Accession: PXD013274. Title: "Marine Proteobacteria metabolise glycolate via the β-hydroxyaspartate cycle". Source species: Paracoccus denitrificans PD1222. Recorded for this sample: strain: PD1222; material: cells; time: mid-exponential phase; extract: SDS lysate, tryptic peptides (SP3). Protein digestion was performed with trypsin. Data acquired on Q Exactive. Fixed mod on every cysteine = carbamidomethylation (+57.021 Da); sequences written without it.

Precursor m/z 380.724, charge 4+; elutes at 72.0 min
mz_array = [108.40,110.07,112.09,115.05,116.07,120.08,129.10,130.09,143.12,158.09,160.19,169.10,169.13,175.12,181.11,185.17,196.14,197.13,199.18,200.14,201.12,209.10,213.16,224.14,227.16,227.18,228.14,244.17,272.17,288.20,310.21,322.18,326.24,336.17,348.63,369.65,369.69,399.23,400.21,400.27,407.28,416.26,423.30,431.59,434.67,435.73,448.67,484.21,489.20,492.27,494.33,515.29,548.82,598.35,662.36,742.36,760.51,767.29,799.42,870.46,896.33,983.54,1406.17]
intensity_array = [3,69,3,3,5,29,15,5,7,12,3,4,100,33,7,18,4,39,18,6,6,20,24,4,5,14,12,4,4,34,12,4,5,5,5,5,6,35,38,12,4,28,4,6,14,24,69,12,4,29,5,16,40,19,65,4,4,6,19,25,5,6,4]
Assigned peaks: 244.17 y2, 400.27 y3, 515.29 y4, 662.36 y5, 799.42 y6, 400.21 y6²⁺, 870.46 y7, 435.73 y7²⁺, 983.54 y8, 492.27 y8²⁺, 548.82 y9²⁺, 598.35 y10²⁺, 399.23 y10³⁺, 431.59 y11³⁺, 115.05 b2, 228.14 b3, 129.10 y1-H2O, 130.09 y1-NH3, 200.14 a3, 169.13 int PV-CO, 181.11 int AH-CO, 185.17 int VL-CO, 197.13 int PV, 199.18 int LL-CO, 209.10 int AH, 213.16 int VL, 227.18 int LL, 310.21 int IPV, 322.18 int LAH, 326.24 int VLL, 423.30 int IPVL, 494.33 int PVLLA, 110.07 imm H, 112.09 imm R-NH3, 120.08 imm F
Top hit: GGIPVLLAHFDRPK
Chance of being right: 99%
Other contenders: -
Mods: none
Molecular formula: C71H114N20O17
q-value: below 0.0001
Source protein: Phosphoglycerate kinase (pgk, A1B3B8)
Protein's organism: Paracoccus denitrificans